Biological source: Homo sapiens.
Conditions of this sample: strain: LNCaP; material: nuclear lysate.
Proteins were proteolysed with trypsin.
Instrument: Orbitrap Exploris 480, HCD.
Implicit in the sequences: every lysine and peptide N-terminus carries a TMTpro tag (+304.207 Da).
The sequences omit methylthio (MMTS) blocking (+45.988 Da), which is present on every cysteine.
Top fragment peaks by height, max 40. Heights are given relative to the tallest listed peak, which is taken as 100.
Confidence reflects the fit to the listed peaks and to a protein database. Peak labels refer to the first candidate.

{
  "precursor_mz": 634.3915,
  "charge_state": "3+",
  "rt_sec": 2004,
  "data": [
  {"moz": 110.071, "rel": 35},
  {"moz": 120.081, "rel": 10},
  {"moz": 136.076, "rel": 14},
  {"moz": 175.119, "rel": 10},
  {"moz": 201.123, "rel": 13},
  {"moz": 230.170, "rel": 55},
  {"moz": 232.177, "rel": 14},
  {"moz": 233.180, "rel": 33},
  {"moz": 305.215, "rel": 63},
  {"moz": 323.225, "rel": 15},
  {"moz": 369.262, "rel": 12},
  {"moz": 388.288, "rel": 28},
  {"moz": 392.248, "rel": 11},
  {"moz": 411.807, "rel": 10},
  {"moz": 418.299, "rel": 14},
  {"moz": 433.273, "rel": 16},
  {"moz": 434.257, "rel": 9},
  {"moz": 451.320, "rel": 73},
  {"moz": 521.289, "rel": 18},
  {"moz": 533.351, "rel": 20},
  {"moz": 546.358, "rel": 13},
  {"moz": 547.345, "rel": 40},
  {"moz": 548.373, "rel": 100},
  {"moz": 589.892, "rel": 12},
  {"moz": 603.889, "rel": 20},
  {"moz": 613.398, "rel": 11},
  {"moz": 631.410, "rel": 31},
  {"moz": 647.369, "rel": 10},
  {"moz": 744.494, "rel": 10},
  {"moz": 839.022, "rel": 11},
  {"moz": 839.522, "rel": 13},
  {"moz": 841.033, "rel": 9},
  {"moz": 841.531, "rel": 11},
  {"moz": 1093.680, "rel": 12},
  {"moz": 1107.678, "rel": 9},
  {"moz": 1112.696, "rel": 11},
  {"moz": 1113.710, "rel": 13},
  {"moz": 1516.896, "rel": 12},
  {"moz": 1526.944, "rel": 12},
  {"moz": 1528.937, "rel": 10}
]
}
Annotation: whole tag 305.215, b1++ 369.262, y1+ 451.320, b4++ 547.345, y2+ 548.373, b5++ 603.889, y3-CH4SO+ 631.410, y4-CH4SO+ 744.494, b4+ 1093.680
Likeliest peptide: KINELM(+15.99)PK
Probability: 99%
Modified residues: oxidation on M6; Theoretical neutral mass: 1900.1637 Da; Bonds covered: 5 of 7; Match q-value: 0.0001; Taxon: Homo sapiens; Measured neutral mass: 1900.153 Da; Residues the ladder does not order: I2-E4